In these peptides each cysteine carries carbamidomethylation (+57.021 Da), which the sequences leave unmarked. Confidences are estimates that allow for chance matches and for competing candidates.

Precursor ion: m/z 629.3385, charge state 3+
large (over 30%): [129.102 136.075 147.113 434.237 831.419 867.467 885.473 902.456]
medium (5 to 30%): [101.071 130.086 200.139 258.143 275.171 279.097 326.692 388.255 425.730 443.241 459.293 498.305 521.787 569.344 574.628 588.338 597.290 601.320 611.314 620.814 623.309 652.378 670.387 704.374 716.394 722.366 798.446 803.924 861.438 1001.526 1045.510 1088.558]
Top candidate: KAVAGAATQSVADQEAIQK - confident, 99%
Monoisotopic mass: 1884.9905 Da
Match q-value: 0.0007
Protein: Pyrophosphate--fructose 6-phosphate 1-phosphotransferase (pfp, A0AB37MFW5)
Organism: Bacteroides intestinalis
Observed mass: 1884.994 Da
What each peak is: 101.071: immonium Q; 129.102: y1-H2O; 130.086: y1-NH3; 147.113: y1; 200.139: b2; 258.143: y2-NH3; 275.171: y2; 326.692: b8-H2O++; 388.255: y3; 434.237: b10-H2O++; 443.241: b10++; 459.293: y4; 498.305: b6; 569.344: b7; 588.338: y5; 652.378: b8-H2O; 670.387: b8; 716.394: y6; 798.446: b9; 831.419: y7; 861.438: b18-H2O++; 867.467: b10-H2O; 885.473: b10; 902.456: y8; 1001.526: y9; 1088.558: y10

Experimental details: The proteins were cleaved with trypsin. The instrument in this experiment was Orbitrap Exploris 480; ions were fragmented by HCD.